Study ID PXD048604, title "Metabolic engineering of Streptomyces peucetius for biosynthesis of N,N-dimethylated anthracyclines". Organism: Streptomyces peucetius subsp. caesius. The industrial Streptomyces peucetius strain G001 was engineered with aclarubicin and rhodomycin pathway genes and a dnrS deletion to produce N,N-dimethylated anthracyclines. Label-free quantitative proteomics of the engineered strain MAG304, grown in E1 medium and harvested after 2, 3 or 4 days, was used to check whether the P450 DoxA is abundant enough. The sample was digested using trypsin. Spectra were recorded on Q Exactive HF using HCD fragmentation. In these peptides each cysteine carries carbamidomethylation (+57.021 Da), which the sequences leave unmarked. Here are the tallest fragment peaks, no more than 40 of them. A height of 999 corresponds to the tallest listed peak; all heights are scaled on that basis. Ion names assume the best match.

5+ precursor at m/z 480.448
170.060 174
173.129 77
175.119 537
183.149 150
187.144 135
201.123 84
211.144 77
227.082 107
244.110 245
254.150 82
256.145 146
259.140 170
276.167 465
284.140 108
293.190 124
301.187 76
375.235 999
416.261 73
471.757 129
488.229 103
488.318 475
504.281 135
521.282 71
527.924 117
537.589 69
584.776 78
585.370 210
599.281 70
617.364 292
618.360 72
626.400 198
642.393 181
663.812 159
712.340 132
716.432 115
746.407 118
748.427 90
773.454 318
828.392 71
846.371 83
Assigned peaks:
* 175.12 = y1 +R
* 276.17 = y2 +T
* 375.24 = y3 +V
* 488.32 = y4 +L
* 585.37 = y5 +P
* 293.19 = y5^2
* 642.39 = y6 +G
* 663.81 = b13^2
* 712.34 = b14^2 +P
* 259.14 = y2-NH3
* 173.13 = SI-CO internal
* 183.15 = PL-CO internal
* 201.12 = SI internal
* 211.14 = PL internal
* 256.15 = PW-CO internal
* 284.14 = PW internal
* 488.23 = PWFG internal
Putative peptide: GTGIAHSIHEGHEPWFGPLVTR, good, 90%
Modified residues: none | Formula: C109H160N32O30 | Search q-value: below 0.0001 | Measured neutral mass: 2397.204 Da
Likely co-fragmented peptide: WGVLETVR, 2+, precursor 480.27. Ions: b2 244.11, y4 504.28, y5 617.36, y6 716.43, y7 773.45